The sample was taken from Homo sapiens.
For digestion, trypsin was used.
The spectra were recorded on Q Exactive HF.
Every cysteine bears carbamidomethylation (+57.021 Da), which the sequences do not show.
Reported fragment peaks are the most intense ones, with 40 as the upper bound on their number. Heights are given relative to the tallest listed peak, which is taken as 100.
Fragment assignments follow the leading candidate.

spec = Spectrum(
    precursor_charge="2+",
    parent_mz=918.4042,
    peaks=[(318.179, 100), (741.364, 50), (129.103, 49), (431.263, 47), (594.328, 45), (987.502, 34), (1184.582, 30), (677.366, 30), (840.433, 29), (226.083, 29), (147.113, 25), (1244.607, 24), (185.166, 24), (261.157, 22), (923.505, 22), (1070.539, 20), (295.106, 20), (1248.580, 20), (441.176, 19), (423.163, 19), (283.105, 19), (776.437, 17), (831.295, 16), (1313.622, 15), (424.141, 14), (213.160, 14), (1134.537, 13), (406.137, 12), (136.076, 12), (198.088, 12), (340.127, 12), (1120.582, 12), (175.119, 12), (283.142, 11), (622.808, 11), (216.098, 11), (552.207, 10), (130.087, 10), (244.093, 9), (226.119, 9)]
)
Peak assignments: y(1)-H2O = 129.103 | y(1)-NH3 = 130.087 | imm Y = 136.076 | y(1) = 147.113 | a(2) = 216.098 | b(2)-H2O = 226.083 | b(2) = 244.093 | y(2) = 261.157 | b(3)-H2O = 283.105 | y(3) = 318.179 | b(4)-H2O = 340.127 | y(4) = 431.263 | b(5)-H2O = 441.176 | y(5) = 594.328 | y(6)-CH4SO = 677.366 | y(6) = 741.364 | y(7)-CH4SO = 776.437 | b(8)-H2O = 831.295 | y(7) = 840.433 | y(8)-CH4SO = 923.505 | y(8) = 987.502 | y(9)-CH4SO = 1070.539 | y(9) = 1134.537 | y(10)-CH4SO = 1184.582 | y(10) = 1248.580 | y(11)-CH4SO = 1313.622
Best match: ENGGTENM[Oxidation]FVM[Oxidation]YLGNK, 99%
Formula: C77H118N20O28S2; Error: +4.0 ppm; Cleavages seen: 11 of 15; From protein: Laminin subunit alpha-3 (LAMA3, Q16787); Order not shown by the fragments: E1-N2, G3-E6